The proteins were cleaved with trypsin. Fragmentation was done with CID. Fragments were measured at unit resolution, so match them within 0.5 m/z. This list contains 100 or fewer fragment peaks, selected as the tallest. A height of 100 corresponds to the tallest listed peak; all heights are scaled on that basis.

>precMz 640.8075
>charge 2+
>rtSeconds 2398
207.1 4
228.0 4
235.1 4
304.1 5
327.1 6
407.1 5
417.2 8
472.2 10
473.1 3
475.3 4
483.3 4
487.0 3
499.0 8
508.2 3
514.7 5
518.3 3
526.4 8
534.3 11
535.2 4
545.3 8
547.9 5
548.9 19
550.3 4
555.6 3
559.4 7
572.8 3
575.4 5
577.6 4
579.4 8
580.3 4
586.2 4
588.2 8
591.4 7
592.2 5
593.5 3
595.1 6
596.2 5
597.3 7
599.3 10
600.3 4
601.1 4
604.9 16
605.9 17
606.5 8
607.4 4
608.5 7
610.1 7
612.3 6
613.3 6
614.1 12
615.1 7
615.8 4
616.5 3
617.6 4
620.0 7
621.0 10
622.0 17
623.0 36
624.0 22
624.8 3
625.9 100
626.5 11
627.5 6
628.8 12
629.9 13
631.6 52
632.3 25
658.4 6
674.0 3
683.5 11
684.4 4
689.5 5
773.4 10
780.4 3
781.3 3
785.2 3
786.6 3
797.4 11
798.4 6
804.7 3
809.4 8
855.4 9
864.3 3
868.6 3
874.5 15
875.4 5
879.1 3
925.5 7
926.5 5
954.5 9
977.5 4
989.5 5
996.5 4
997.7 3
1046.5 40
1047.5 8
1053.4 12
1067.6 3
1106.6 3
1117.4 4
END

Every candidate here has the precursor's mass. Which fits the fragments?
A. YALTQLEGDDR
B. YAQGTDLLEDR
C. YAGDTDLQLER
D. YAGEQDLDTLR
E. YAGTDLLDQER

C, that is, YAGDTDLQLER. Looking at matched b and y ions, we get 8 for A, 5 for B, 17 for C, 8 for D and 11 for E.

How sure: 99%
Fragment annotation: 631.6: precursor-H2O^2+ | 1046.5: y9 | 623.0: b6 | 874.5: y7 | 773.4: y6 | 1047.5: y9 isotope | 545.3: y4 | 417.2: y3 | 658.4: y5 | 875.4: y7 isotope | 407.1: b4 | 304.1: y2 | 989.5: y8 | 977.5: b9 | 235.1: b2 | 207.1: a2 | 864.3: b8 | 508.2: b5 | 1106.6: b10